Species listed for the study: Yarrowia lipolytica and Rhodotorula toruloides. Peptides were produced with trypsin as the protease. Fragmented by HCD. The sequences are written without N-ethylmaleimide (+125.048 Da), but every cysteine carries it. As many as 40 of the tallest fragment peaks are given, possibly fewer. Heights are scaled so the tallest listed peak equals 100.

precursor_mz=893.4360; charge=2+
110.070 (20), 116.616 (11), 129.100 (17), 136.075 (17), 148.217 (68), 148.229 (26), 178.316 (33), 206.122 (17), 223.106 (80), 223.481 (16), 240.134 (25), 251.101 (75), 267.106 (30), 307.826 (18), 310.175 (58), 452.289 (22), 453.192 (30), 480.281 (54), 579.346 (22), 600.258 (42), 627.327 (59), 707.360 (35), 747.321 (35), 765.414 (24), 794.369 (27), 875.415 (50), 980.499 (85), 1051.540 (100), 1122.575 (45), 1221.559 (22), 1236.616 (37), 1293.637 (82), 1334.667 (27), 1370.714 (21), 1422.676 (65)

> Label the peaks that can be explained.
129.100 is y1-18, 136.075 is Y immonium, 223.106 is a2, 251.101 is b2, 310.175 is y2, 480.281 is y4, 579.346 is y5, 765.414 is y7, 980.499 is y9, 1051.540 is y10, 1122.575 is y11, 1236.616 is y12, 1293.637 is y13, 1422.676 is y14

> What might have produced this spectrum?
{"SYIEGNAASQADVAVYK": "99%"}